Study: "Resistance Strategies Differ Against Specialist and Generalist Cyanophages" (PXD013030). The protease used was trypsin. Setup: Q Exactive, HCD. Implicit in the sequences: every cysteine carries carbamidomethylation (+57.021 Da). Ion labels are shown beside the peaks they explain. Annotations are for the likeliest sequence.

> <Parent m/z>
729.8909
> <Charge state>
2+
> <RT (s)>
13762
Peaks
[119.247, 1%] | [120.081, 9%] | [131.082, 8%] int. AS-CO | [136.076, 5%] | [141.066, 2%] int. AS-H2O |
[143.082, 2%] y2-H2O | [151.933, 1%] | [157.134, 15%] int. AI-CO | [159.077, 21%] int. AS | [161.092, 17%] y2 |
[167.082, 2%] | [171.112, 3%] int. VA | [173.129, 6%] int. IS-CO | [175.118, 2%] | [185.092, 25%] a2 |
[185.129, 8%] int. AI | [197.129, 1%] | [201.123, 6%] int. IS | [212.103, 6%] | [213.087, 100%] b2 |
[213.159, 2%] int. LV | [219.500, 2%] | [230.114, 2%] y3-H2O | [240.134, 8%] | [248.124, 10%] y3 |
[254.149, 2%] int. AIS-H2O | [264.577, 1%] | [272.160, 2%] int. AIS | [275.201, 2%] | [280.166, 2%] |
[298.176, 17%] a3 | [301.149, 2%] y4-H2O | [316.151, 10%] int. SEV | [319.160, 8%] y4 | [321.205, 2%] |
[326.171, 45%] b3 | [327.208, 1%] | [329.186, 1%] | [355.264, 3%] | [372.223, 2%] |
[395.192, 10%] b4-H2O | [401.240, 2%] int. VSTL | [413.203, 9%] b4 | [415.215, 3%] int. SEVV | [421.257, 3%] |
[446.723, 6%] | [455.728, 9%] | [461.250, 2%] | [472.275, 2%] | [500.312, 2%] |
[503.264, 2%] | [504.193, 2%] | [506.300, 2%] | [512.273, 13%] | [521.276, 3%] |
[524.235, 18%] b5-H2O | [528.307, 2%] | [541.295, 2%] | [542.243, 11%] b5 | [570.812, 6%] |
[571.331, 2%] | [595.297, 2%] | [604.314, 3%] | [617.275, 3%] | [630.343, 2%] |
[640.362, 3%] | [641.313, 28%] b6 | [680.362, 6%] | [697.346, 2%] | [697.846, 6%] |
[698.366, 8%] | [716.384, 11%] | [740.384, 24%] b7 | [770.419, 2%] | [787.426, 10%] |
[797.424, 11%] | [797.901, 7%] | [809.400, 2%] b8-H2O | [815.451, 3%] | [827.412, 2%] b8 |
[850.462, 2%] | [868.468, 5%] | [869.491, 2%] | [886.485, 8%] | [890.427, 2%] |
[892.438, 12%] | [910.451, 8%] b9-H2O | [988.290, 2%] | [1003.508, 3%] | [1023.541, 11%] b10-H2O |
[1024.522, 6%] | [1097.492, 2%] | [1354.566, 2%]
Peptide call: [Delta:H(2)C(2)]-DAISEVVSTLVASAA, 90%
Modified residues: an acetaldehyde adduct on the N-terminus
Backbone bonds with an ion: 10 of 14
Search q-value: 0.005
Residues the ladder does not order: D1-A2, T9-V11